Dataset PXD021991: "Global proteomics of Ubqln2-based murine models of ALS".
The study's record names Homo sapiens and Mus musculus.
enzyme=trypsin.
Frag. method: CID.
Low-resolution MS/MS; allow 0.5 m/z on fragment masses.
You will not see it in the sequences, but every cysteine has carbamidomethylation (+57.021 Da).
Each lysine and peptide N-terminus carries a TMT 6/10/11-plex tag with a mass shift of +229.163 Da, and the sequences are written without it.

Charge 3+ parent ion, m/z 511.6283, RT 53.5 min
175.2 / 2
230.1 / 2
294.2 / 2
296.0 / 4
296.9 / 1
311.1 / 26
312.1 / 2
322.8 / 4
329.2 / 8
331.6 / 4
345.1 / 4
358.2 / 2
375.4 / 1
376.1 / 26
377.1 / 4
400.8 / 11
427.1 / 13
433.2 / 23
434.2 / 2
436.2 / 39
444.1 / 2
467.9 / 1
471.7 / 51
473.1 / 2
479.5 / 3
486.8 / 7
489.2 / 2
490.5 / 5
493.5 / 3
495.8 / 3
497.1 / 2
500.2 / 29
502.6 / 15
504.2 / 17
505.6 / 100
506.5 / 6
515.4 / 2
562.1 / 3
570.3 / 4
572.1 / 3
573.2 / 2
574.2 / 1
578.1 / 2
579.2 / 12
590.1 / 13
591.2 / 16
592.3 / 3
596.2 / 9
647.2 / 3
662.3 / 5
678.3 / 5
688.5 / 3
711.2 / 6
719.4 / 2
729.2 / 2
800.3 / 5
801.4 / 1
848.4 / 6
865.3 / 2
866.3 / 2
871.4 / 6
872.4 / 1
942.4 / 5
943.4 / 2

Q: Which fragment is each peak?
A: {"y1": 376.1, "y2": 504.2, "y3": 591.2, "y3 2+": 296.0, "y4": 662.3, "y4 2+": 331.6, "b4": 729.2, "b5": 800.3, "b5 2+": 400.8, "b6": 871.4, "b6 2+": 436.2, "b7": 942.4, "b7 2+": 471.7, "b4-H2O": 711.2, "b6-H2O 2+": 427.1, "b9-H2O 2+": 570.3, "precursor-H2O 3+": 505.6, "y1 iso1": 377.1, "y3 iso1": 592.3, "b5 iso1": 801.4, "b6 iso1": 872.4, "b7 iso1": 943.4}

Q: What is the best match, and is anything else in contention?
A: EQLEAAASQK
Match confidence: 99%

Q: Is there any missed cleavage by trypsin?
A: There are none.

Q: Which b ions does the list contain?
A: b4, b5, b6 and b7.